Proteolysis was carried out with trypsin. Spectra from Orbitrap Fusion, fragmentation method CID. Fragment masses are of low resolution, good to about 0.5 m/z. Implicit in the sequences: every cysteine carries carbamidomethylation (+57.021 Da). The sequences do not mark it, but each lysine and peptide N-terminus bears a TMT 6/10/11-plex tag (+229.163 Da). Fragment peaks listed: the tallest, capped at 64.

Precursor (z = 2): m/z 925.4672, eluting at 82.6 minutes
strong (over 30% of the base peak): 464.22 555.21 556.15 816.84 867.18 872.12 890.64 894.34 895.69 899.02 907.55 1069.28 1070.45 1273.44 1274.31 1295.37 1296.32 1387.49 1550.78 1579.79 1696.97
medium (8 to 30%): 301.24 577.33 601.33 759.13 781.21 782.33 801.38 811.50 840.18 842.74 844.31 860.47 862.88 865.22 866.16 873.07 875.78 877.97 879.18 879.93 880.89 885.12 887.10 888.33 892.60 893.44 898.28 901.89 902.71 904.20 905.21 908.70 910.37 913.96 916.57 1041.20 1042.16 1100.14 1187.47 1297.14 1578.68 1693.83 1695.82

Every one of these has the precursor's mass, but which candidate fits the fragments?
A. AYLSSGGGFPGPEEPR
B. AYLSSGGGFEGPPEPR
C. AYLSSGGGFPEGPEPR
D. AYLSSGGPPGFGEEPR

Answer C: AYLSSGGGFPEGPEPR. The counts of b and y ions that match are 9 for A, 9 for B, 11 for C and 8 for D.

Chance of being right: 99%
Peak assignments:
* 301.24 = b1+
* 464.22 = b2+
* 555.21 = y5+
* 556.15 = y5+ isotope
* 577.33 = b3+
* 781.21 = y7+
* 865.22 = b7+
* 910.37 = y8-H2O+
* 916.57 = prec-H2O++
* 1042.16 = y10+
* 1069.28 = b9+
* 1273.44 = y13+
* 1295.37 = b11+
* 1578.68 = b14+